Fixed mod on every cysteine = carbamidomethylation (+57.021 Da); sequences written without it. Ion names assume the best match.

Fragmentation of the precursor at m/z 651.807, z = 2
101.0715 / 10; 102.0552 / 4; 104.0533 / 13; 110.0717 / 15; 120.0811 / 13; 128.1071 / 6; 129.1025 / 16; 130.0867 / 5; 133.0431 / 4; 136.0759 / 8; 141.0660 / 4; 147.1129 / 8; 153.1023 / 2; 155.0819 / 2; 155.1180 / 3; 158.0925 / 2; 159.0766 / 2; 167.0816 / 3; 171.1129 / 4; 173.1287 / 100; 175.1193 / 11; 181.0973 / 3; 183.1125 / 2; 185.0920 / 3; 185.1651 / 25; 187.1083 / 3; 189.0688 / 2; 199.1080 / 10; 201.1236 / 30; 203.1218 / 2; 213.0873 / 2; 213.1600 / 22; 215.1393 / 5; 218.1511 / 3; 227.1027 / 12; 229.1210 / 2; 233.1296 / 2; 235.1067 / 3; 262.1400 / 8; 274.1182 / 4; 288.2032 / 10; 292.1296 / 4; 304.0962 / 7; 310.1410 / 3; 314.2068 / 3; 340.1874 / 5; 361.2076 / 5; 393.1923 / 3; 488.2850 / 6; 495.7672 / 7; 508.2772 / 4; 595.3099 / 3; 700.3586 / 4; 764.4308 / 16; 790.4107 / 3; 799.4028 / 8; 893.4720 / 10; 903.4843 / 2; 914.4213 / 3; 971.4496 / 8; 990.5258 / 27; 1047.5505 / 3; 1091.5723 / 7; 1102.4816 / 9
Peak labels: y1 +K at 147.1129, y2 +D at 262.1400, y3 +V at 361.2076, y4 +F at 508.2772, y5 +S at 595.3099, y7 +FG at 799.4028, y8 +D at 914.4213, y9 +G at 971.4496, y10 +M at 1102.4816, b2 +TV at 201.1236, y1-H2O at 129.1025, y1-NH3 at 130.0867, b2-H2O at 183.1125, a2 at 173.1287, internal MG at 189.0688, internal SF at 235.1067, internal FGS-H2O at 274.1182, internal FGS at 292.1296, internal MGD at 304.0962, imm(M) at 104.0533, imm(F) at 120.0811
Best candidate: TVMGDFGSFVDK - 99%
Molecular formula: C58H87N13O19S; Calculated monoisotopic mass: 1301.5962 Da; Explained intensity: 48%; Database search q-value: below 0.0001; Protein: Albumin (ALB, P49064); Position in protein: 570-581
Apparently also in the isolation window: VLTPELYAELR (2+), giving y1 at 175.1193, b2 at 213.1600, y2 at 288.2032, b3 at 314.2068, y4 at 488.2850, y6 at 764.4308, y7 at 893.4720, y8 at 990.5258, y9 at 1091.5723

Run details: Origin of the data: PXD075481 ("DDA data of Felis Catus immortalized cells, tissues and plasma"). organism=Felis catus. Tissue homogenized in 8 M urea, reduced (TCEP), alkylated (iodoacetamide), trypsin digested, C18 cleaned; nanoLC DDA on Q Exactive HF, mostly 4 h gradients, three replicate runs per tissue. The sample: material: brain tissue; health: healthy. The peptides result from digestion with trypsin. Fragmentation was carried out by HCD, with Q Exactive HF as the instrument.